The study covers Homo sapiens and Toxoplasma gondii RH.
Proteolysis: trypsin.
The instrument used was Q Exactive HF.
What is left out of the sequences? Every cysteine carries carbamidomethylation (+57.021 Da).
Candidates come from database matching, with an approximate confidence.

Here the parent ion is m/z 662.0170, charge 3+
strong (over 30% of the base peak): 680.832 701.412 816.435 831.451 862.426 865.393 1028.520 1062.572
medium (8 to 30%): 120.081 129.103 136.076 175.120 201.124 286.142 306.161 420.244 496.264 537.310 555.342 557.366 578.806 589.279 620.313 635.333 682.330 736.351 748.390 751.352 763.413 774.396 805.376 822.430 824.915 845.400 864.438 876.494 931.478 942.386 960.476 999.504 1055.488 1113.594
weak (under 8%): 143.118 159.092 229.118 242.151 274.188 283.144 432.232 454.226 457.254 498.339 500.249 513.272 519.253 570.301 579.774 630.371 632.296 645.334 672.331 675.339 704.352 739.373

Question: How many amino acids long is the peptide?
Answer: The peptide is 18 residues long.

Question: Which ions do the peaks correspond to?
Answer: y1 +R at 175.120, y2 +V at 274.188, y5 +WGI at 630.371, y6 +A at 701.412, y7 +N[Deamidated] at 816.435, y8 +D at 931.478, y9 +P at 1028.520, y10^2+ +K at 578.806, b2 +DL at 229.118, b3 +G at 286.142, y10-NH3^2+ at 570.301, a2 at 201.124, immonium W at 159.092

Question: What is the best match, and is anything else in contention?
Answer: DLGMQIGLKPDN[Deamidated]AWGIVR
How sure: almost certain, 99%

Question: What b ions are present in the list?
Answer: b2 and b3.

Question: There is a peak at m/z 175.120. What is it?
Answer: The peak at m/z 175.120 belongs to y1, i.e. the last residue (R), charge 1+.

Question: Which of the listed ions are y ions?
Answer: y1, y2, y5, y6, y7, y8, y9 and y10.